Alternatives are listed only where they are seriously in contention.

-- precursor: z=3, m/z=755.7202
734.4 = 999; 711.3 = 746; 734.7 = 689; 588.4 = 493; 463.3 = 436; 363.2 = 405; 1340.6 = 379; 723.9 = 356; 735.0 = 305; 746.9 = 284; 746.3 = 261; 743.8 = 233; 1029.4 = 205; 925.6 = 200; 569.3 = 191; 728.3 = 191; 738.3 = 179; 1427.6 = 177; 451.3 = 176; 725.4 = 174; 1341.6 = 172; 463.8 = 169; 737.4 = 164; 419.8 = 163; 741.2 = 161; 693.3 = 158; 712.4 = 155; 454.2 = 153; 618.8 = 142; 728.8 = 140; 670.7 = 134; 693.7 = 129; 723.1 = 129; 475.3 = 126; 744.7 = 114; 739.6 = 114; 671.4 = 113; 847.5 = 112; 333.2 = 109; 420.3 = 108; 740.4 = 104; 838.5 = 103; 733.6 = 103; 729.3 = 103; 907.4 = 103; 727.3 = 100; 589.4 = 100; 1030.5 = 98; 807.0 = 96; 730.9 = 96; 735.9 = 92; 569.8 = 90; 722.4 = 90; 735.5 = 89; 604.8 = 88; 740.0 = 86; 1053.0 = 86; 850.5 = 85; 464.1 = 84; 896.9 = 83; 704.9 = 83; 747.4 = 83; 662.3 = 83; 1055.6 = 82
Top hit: (tmtpro)-GILHLSPDVYQEM(ox)EASR
ID confidence: 99%
Monoisotopic mass: 2264.1432 Da | Precursor mass error: -1.9 ppm | Explained intensity: 33% | Cleavages seen: 9 of 16 | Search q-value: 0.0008 | Protein's organism: Homo sapiens | Neutral mass: 2264.139 Da | Order taken from the database: G1-I2, P7-D8, Y10-Q11, E12-E14, A15-R17
Ion assignments:
333.2: y3
363.2: b4++
419.8: b5++
463.3: b6++
475.3: b2
569.3: b8++
588.4: b3
589.4: b3 iso1
618.8: b9++
670.7: y11++
725.4: b4
738.3: y6
838.5: b5
925.6: b6
1029.4: y8
1030.5: y8 iso1
1340.6: y11
1341.6: y11 iso1
1427.6: y12

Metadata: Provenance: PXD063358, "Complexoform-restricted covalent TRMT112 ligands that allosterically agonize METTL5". The specimen is from Homo sapiens. Experimental condition: strain: Ramos; material: cells; extract: streptavidin enrichment of probe-labelled proteins (protein-directed ABPP); method: TMT multiplex, MS3, Orbitrap; multiplexed conditions: DMSO or competitors FWG-1A, FWG-1B, FWG-2A, FWG-2B (50 µM, 3 h) followed by alkyne probes FWG-3A, FWG-3B, FWG-4A, FWG-4B (10 µM, 1 h); fraction: 07. Digested with trypsin. Fragmentation was carried out by CID. Fragment masses are of low resolution, good to about 0.5 m/z.